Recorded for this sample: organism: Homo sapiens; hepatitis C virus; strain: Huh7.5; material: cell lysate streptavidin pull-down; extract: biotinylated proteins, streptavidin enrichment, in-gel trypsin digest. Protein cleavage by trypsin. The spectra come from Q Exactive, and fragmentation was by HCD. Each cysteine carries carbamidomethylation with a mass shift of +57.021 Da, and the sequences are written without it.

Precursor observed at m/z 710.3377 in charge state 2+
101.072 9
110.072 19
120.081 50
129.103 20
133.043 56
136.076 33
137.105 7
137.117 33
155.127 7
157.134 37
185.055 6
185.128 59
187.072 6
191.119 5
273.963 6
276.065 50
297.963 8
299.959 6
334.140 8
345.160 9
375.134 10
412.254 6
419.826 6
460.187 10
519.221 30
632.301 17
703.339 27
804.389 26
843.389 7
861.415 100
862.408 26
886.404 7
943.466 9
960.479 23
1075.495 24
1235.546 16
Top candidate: ALCDVGTAISCSR(+10)
Conf.: 99%
Mods: a heavy SILAC label on R13
Elemental formula: C49[13C]6H96N14[15N]4O21S2
Calculated monoisotopic mass: 1418.6522 Da
Mass error: +6.1 ppm
Bonds covered: 9 of 12
From protein: Vitamin K epoxide reductase complex subunit 1 (VKORC1, Q9BQB6)
Order taken from the database: A1-L2, S10-S12
Peak assignments:
* 133.04 = imm(C(cam))
* 157.13 = a2
* 185.13 = b2
* 276.07 = internal CD
* 345.16 = b3
* 375.13 = internal CDV
* 460.19 = b4
* 519.22 = y4
* 632.30 = y5
* 703.34 = y6
* 804.39 = y7
* 843.39 = y8-H2O
* 861.42 = y8
* 943.47 = y9-NH3
* 960.48 = y9
* 1075.50 = y10
* 1235.55 = b12